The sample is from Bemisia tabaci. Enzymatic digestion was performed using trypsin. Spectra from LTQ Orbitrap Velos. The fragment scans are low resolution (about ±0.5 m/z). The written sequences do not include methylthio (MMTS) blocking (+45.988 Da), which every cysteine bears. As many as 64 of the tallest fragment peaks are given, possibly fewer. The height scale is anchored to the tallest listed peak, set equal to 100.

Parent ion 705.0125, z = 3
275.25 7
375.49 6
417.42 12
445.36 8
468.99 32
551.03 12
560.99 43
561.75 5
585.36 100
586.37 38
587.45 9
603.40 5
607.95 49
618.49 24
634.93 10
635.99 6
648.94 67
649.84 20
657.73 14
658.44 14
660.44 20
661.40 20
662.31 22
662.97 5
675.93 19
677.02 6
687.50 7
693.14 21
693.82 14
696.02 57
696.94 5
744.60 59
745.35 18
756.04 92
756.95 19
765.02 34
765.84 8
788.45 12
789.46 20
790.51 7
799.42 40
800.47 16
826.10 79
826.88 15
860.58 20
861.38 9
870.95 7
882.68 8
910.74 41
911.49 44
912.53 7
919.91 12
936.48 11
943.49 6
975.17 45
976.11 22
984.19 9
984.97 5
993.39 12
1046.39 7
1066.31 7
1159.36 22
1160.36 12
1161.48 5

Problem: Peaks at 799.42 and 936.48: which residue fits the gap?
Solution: The gap amounts to 137.06; the matching residue is histidine (H) at residue mass 137.06.

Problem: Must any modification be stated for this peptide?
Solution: No, there is none to report.

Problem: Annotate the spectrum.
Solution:
  585.36 y5
  756.04 b13-H2O^2
  826.10 y14^2
  648.94 b11-H2O^2
  744.60 y13^2
  607.95 y16^3
  975.17 b17-H2O^2
  560.99 y10^2
  910.74 y16^2 or b16-H2O^2
  799.42 y7
  586.37 y5 isotope
  765.02 b13^2
  468.99 y8^2
  618.49 y11^2
  662.31 y17^3
  675.93 y12^2
  745.35 b6-H2O
  800.47 y7 isotope
  657.73 b11^2
  919.91 b16^2
  551.03 y14^3
  993.39 b8
  936.48 y8
  984.19 b17^2
  882.68 y15^2
  1046.39 b9-H2O
  275.25 b2-H2O

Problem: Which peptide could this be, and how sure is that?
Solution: {"EYGLYHDDALHVDPIVEK": 0.99}

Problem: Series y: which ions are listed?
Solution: y5, y7, y8, y10, y11, y12, y13, y14, y15, y16 and y17.

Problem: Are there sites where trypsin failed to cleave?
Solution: Count: 0.

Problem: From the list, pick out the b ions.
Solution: b8, b11, b13, b16 and b17.

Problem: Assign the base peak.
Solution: The signal at m/z 585.36 is annotated y5: the last 5 residues (PIVEK), charge 1+.